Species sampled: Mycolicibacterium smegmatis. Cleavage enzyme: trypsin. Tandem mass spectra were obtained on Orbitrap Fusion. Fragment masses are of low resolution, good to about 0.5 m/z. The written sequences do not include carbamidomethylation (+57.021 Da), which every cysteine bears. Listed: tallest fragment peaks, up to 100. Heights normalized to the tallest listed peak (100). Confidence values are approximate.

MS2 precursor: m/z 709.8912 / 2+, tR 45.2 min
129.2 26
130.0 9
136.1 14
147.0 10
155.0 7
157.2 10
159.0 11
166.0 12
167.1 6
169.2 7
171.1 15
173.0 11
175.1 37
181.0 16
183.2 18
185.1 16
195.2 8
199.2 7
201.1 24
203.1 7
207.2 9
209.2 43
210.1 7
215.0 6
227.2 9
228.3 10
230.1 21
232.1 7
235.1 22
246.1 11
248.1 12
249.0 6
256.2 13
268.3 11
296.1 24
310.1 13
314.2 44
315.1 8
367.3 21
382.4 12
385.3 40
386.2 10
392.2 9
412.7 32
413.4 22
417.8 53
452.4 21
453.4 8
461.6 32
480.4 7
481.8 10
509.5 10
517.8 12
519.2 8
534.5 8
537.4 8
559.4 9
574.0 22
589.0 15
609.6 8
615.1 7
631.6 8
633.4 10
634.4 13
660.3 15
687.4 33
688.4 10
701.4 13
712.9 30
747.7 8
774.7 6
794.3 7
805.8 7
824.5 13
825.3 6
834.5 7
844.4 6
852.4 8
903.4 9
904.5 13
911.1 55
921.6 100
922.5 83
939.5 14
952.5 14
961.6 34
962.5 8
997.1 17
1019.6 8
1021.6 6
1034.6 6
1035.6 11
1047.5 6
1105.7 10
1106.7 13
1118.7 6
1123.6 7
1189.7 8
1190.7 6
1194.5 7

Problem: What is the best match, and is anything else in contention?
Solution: EALALPHGAEAAIR, almost certain, 99%

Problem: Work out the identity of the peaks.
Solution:
175.1 → y1 +R
559.4 → y5
687.4 → y7 +GA
824.5 → y8 +H
412.7 → y8(2+)
921.6 → y9 +P
461.6 → y9(2+)
1034.6 → y10 +L
517.8 → y10(2+)
1105.7 → y11 +A
201.1 → b2 +EA
314.2 → b3 +L
385.3 → b4 +A
157.2 → y1-H2O
904.5 → y9-NH3
183.2 → b2-H2O
296.1 → b3-H2O
480.4 → b5-H2O
173.0 → a2
386.2 → b4+i
688.4 → y7+i
825.3 → y8+i

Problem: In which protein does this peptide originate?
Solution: Transcriptional regulator (MSMEG_0091, A0QNL9), residues 91 to 104; it is shared, with other genes numbering 1.